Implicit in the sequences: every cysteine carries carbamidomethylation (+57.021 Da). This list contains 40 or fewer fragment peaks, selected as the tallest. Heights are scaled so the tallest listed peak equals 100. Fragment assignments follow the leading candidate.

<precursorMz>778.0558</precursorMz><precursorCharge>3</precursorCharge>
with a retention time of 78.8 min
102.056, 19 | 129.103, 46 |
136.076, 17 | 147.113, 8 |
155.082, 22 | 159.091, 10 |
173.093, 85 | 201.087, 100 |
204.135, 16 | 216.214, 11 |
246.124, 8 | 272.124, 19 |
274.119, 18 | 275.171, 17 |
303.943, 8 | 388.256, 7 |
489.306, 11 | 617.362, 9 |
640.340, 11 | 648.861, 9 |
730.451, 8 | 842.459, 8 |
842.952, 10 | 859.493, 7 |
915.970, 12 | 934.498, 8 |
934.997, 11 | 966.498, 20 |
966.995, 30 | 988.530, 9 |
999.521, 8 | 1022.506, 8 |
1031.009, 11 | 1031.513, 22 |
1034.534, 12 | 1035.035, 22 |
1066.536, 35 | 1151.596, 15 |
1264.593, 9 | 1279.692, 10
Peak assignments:
147.11 y1 +K
204.14 y2 +G
275.17 y3 +A
388.26 y4 +L
489.31 y5 +T
617.36 y6 +Q
730.45 y7 +L
859.49 y8 +E
988.53 y9 +E
1151.60 y10 +Y
1279.69 y11 +K
842.46 y14++ +YQI
915.97 y15++ +M[Oxidation]
966.50 y16++ +T
1031.01 y17++ +E
1066.54 y18++ +A
201.09 b2 +AE
272.12 b3 +A
129.10 y1-H2O
934.50 y16-CH4SO++
1022.51 y17-NH3++
1034.53 y18-CH4SO++
173.09 a2
102.06 imm E
136.08 imm Y
935.00 y16-CH4SO++ 13C
967.00 y16++ 13C
1031.51 y17++ 13C
1035.04 y18-CH4SO++ 13C
Rank 1: AEAETM[Oxidation]YQIKYEELQTLAGK (prob. 99%)
Mods: oxidation on M6; Molecular formula: C102H162N24O36S; Theoretical neutral mass: 2331.1304 Da; Mass error: +6.5 ppm; Bond coverage: 16 of 19; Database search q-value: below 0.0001; Source protein: Keratin, type II cytoskeletal 8 (Krt8, P11679); Position in protein: 282-301; Precursor neutral mass: 2331.146 Da; Order not fixed by the main ion series: A1-E2, Y7-I9

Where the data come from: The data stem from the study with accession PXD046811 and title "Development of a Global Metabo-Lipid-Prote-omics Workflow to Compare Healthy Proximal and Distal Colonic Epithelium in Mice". The origin of the sample is Mus musculus. Proximal and distal colonic epithelium of healthy wild-type mice were compared using a combined metabolomics, lipidomics and proteomics workflow. Each colon region was sampled from four mice in three biopsies each. The proteomics data are label-free. Recorded for this sample: genotype: wild type; health: healthy. Enzymatic digestion was performed using trypsin. Mass spectrometer Q Exactive HF-X, fragmentation HCD.